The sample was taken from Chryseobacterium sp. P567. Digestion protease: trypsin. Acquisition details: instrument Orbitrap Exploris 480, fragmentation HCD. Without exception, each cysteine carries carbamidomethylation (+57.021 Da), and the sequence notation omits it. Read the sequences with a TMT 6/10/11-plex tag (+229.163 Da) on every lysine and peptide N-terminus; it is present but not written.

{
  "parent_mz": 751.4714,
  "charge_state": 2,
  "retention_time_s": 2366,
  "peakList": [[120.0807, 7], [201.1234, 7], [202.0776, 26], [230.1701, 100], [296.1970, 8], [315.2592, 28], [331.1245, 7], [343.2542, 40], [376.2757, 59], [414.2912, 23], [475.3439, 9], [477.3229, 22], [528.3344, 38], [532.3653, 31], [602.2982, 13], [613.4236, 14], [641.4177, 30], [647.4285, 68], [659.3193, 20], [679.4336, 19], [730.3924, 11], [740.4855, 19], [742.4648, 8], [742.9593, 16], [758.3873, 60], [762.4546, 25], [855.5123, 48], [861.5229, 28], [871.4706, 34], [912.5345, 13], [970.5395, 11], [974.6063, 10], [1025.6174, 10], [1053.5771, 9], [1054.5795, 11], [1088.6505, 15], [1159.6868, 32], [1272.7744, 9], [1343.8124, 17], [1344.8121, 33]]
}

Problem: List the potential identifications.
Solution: IANIVN(deam)GLTK
Confidence in the match: 0.99
Alternatives: none

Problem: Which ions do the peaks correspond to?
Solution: y1 +K at 376.2757, y2 +T at 477.3229, y4 +GL at 647.4285, y5 +N(deam) at 762.4546, y6 +V at 861.5229, y7 +I at 974.6063, y8 +N at 1088.6505, y9 +A at 1159.6868, b1 +I at 343.2542, b2 +A at 414.2912, b3 +N at 528.3344, b4 +I at 641.4177, b5 +V at 740.4855, b6 +N(deam) at 855.5123, b7 +G at 912.5345, b8 +L at 1025.6174, a1 at 315.2592, a4 at 613.4236, precursor-H2O(2+) at 742.4648, precursor-NH3(2+) at 742.9593, intact tag at 230.1701